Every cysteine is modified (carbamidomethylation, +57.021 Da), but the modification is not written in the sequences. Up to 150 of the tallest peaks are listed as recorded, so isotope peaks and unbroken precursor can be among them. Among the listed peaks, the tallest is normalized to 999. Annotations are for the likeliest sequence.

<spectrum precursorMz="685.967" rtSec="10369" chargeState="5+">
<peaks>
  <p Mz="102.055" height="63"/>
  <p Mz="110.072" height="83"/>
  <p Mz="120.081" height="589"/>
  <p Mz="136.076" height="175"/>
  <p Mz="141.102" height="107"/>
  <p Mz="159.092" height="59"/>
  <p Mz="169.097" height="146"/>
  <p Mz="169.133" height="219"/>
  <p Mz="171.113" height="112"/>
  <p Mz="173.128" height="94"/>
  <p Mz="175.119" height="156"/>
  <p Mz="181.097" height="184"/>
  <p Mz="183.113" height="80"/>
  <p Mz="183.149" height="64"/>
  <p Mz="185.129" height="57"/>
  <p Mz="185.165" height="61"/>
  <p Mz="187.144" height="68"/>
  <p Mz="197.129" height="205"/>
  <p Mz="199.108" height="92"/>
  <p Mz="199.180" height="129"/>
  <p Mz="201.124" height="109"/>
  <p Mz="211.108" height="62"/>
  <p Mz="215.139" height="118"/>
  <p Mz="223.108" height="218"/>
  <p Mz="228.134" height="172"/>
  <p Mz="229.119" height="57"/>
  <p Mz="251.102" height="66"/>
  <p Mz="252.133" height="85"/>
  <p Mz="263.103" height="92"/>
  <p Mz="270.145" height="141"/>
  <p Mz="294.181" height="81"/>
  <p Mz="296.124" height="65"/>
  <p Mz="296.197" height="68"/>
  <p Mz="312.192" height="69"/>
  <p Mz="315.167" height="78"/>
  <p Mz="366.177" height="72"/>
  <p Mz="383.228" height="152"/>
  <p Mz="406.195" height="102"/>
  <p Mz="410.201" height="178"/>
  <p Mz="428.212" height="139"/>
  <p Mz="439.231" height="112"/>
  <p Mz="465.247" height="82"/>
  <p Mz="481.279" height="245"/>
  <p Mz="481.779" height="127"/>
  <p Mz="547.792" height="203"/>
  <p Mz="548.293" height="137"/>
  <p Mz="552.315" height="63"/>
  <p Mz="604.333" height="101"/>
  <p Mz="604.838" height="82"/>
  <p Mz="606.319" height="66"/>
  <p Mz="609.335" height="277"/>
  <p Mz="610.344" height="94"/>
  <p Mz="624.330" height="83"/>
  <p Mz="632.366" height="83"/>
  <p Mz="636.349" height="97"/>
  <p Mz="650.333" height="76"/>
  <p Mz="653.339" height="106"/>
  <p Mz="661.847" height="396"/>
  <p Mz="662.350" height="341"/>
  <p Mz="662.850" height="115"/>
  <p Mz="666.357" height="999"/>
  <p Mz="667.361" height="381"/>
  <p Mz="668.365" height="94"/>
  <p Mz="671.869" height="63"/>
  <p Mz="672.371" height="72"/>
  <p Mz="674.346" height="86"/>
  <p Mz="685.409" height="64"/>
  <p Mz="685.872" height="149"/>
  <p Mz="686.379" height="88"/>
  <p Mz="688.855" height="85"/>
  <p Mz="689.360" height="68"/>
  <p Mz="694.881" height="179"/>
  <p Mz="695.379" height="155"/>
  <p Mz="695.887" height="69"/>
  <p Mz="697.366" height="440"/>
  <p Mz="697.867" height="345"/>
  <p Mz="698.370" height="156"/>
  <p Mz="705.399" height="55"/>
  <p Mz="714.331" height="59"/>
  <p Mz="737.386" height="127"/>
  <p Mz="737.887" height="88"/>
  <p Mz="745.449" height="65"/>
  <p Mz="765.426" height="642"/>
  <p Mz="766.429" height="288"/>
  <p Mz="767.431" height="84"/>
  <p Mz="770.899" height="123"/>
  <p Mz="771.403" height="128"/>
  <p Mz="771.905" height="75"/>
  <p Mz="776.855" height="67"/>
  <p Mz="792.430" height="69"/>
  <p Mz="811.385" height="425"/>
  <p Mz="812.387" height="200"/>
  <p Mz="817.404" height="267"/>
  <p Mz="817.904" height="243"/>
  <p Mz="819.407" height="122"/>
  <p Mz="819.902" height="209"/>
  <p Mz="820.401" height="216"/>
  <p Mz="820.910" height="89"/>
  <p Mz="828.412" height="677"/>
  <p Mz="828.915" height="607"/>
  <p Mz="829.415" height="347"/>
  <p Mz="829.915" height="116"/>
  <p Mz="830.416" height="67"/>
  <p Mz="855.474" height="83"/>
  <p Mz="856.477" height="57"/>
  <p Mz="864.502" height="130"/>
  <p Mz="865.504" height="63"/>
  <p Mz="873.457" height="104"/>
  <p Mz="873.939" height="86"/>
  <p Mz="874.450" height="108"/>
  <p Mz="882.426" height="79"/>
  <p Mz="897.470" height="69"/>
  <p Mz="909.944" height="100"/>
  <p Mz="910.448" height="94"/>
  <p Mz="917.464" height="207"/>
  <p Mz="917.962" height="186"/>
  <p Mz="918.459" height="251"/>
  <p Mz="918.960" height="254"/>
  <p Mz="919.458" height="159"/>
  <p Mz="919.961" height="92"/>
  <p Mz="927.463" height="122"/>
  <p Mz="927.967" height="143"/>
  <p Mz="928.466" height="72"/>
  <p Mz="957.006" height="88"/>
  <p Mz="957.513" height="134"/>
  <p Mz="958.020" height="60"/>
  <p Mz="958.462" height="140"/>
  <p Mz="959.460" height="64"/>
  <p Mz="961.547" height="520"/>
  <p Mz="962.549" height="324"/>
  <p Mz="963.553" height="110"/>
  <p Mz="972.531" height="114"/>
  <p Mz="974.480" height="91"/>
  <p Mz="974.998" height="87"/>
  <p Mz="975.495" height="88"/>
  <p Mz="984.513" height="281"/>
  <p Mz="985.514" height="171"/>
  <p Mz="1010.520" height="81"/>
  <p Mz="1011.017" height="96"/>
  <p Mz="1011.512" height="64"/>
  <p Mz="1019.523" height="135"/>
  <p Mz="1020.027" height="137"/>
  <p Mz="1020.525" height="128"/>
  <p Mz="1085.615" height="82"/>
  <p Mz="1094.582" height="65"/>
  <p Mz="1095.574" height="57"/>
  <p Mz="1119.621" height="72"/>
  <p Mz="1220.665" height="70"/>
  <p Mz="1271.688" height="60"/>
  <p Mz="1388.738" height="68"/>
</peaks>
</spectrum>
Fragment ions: 110.072 = Imm-H | 120.081 = Imm-F | 136.076 = Imm-Y | 141.102 = int(AP-28) | 169.097 = int(AP) | 169.133 = int(PV-28) | 171.113 = int(GL) | 173.128 = int(LS-28) | 175.119 = y1 | 181.097 = int(PT-18) | 183.113 = int(LS-18) | 185.129 = int(LA) | 187.144 = int(TL-28) | 197.129 = int(PV) | 199.108 = int(PT) | 201.124 = int(LS) | 215.139 = int(TL) | 228.134 = int(GGL) | 229.119 = int(DI) | 252.133 = int(PAT-18) | 263.103 = int(FD) | 270.145 = int(PAT) | 294.181 = int(PTL-18) | 296.197 = int(PVV) | 312.192 = int(PTL) | 383.228 = int(PTLA) | 428.212 = int(PATGT) | 439.231 = y3 | 465.247 = b12^3+ | 481.279 = y9^2+ | 481.779 = y9^2+ isotope | 547.792 = b9^2+ | 548.293 = b9^2+ isotope | 552.315 = y4 | 604.333 = b10^2+ | 604.838 = b10^2+ isotope | 609.335 = y5 | 610.344 = y5 isotope | 632.366 = b5 | 653.339 = b11-17^2+ | 661.847 = b11^2+ | 662.350 = b11^2+ isotope | 662.850 = b11^2+ 2nd isotope | 666.357 = y6 | 667.361 = y6 isotope | 668.365 = y6 2nd isotope | 688.855 = b12-17^2+ | 689.360 = b12-17^2+ isotope | 694.881 = y14^2+ | 695.379 = y14^2+ isotope | 697.366 = b12^2+ | 697.867 = b12^2+ isotope | 698.370 = b12^2+ 2nd isotope | 745.449 = b6 | 765.426 = y7 | 766.429 = y7 isotope | 767.431 = y7 2nd isotope | 770.899 = b13^2+ | 771.403 = b13^2+ isotope | 771.905 = b13^2+ 2nd isotope | 819.407 = b14-18^2+ | 819.902 = b14-17^2+ | 820.401 = b14-17^2+ isotope | 828.412 = b14^2+ | 828.915 = b14^2+ isotope | 829.415 = b14^2+ 2nd isotope | 829.915 = b14^2+ 3rd isotope | 864.502 = y8 | 865.504 = y8 isotope | 918.459 = b16-18^2+ | 918.960 = b16-18^2+ isotope | 919.458 = b16-18^2+ 2nd isotope | 919.961 = b16-18^2+ 3rd isotope | 927.463 = b16^2+ | 927.967 = b16^2+ isotope | 928.466 = b16^2+ 2nd isotope | 961.547 = y9 | 962.549 = y9 isotope | 963.553 = y9 2nd isotope | 974.998 = b17-18^2+ | 975.495 = b17-18^2+ isotope | 1010.520 = b18-18^2+ | 1011.017 = b18-18^2+ isotope | 1011.512 = b18-18^2+ 2nd isotope | 1019.523 = b18^2+ | 1020.027 = b18^2+ isotope | 1020.525 = b18^2+ 2nd isotope | 1094.582 = b9 | 1119.621 = y11 | 1220.665 = y12
Match: QRPIHLSFDIDAFDPTLAPATGTPVVGGLTYR
How sure: near certain
Close rivals: none
Calculated mass: 3424.7779 Da; Explained intensity: 71%; Cleavages seen: 20 of 31; Source protein: Arginase-2, mitochondrial (ARG2, P78540); Organism: Homo sapiens

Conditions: The specimen is from Homo sapiens. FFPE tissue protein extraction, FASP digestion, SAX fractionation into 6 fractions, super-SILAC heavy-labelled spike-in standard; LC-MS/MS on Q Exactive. Recorded for this sample: material: prostate tissue, FFPE radical prostatectomy; extract: whole cell protein extract, FASP digest; method: super-SILAC spike-in, SAX fractionation, Q Exactive. Enzyme used for proteolysis: trypsin. Peptides were fragmented with HCD.